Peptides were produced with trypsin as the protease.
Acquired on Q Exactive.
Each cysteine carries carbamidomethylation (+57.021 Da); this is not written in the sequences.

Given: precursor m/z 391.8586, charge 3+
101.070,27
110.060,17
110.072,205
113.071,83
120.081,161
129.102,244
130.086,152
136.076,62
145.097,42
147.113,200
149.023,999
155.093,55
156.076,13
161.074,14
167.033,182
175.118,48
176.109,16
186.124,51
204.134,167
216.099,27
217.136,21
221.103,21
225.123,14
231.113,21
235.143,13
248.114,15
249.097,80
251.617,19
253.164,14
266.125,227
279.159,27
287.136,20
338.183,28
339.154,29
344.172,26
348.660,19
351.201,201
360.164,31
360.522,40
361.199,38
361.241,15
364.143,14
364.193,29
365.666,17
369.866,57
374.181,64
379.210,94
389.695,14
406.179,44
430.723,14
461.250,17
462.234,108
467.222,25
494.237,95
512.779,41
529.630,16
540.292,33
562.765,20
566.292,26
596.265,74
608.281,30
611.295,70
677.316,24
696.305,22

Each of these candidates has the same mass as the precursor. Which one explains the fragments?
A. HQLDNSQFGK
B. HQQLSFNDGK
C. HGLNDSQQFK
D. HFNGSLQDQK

HQLDNSQFGK, labeled A. Ion types: b and y; matched: 8 for A, 3 for B, 1 for C and 1 for D.

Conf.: very high, 99%
Matched peaks: 129.10 y1-H2O+, 266.13 b2+, 110.07 Imm-H, 351.20 y3+, 147.11 y1+, 204.13 y2+, 120.08 Imm-F, 130.09 y1-NH3+, 462.23 y4-NH3+, 494.24 b4+, 379.21 b3+, 249.10 b2-NH3+, 186.12 y2-H2O+, 361.20 b3-H2O+, 608.28 b5+, 339.15 b6-H2O++, 101.07 Imm-Q, 566.29 y5+, 461.25 y4-H2O+, 248.11 b2-H2O+